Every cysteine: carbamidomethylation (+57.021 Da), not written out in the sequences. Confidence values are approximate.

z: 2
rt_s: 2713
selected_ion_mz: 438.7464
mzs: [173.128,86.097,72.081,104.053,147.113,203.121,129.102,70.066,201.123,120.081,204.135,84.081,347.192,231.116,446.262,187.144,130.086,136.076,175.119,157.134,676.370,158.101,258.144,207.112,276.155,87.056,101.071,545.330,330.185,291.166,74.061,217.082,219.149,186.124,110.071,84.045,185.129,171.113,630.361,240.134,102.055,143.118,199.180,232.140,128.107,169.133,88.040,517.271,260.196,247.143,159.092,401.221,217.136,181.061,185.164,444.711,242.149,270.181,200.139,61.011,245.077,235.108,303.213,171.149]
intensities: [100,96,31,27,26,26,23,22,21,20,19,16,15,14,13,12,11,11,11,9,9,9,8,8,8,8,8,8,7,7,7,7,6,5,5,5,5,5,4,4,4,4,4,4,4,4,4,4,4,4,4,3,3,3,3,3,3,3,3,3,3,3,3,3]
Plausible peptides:
1. SLMVVAEK (0.99)
Modified residues: none
Elemental formula: C38H69N9O12S
Matched intensity: 65%
Bonds covered: 6 of 7
Residues the ladder does not order: S1-L2
Peak identities:
72.081 imm V
84.045 imm E-H2O
84.081 imm K-NH3
86.097 imm L/I
102.055 imm E
104.053 imm M
129.102 y1-H2O
130.086 y1-NH3
143.118 internal VA-CO
147.113 y1
171.113 internal VA
173.128 a2
201.123 b2
203.121 internal MV-CO
231.116 internal MV
258.144 y2-H2O
270.181 internal VVA
276.155 y2
330.185 internal MVV
347.192 y3
401.221 internal MVVA
446.262 y4
545.330 y5
676.370 y6

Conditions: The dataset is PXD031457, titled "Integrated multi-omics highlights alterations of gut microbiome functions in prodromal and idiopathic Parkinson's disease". The proteins were cleaved with trypsin. MS used: Q Exactive HF.